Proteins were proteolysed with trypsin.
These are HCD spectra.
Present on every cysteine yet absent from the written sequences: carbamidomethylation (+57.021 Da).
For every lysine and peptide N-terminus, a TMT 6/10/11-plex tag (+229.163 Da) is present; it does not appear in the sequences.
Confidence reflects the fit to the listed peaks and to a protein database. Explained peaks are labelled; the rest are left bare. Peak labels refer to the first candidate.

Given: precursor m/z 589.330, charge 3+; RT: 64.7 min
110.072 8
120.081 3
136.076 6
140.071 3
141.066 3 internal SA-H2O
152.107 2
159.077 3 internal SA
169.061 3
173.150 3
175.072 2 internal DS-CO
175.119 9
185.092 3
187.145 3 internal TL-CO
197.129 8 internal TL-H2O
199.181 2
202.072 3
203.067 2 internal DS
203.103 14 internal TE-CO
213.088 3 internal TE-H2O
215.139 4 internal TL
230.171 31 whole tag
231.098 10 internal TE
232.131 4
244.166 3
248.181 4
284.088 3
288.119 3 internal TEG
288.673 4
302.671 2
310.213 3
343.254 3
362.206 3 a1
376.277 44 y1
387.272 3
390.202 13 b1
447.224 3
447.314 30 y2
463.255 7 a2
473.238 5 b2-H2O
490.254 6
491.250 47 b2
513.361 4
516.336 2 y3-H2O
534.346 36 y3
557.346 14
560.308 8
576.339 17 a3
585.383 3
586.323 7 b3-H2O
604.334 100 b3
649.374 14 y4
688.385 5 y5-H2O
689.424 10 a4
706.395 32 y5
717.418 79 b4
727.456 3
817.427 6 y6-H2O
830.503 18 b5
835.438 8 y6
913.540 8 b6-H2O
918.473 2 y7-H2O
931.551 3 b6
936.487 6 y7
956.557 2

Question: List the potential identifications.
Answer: CTLILTEGDSAK (prob. 99%)

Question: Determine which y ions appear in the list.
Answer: y1, y2, y3, y4, y5, y6 and y7.

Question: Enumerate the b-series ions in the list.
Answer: b1, b2, b3, b4, b5 and b6.

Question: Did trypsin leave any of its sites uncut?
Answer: The peptide contains none.

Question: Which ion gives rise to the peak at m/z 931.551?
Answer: Peak at m/z 931.551, assigned b6: the first 6 residues (CTLILT), charge 1+.